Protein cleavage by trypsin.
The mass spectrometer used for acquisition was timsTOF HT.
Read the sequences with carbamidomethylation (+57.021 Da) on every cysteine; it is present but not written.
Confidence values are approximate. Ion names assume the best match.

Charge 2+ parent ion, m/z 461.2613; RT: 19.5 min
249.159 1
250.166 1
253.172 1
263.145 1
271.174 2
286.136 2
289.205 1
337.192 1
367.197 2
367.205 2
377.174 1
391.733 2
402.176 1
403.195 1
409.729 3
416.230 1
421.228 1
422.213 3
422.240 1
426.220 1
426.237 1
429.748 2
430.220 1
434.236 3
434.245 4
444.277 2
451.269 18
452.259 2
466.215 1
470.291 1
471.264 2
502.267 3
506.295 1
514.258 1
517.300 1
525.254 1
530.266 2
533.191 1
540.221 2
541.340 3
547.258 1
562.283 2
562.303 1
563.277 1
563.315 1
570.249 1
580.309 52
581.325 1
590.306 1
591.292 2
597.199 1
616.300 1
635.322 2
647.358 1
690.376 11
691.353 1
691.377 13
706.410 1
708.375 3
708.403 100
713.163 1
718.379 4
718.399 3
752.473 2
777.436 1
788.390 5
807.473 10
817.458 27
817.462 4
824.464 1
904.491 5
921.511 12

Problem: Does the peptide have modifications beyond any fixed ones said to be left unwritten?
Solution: The answer is no.

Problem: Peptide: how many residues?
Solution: 7 residues in total.

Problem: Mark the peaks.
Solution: 271.174 y2-NH3, 434.236 y3-NH3, 451.269 y3, 452.259 p-H2O++, 471.264 b4, 562.303 y4-H2O, 563.277 y4-NH3, 580.309 y4, 616.300 b5-H2O, 691.377 y5-NH3, 708.403 y5, 807.473 y6, 921.511 p

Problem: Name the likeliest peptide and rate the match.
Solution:
1) NVKEYIR 98%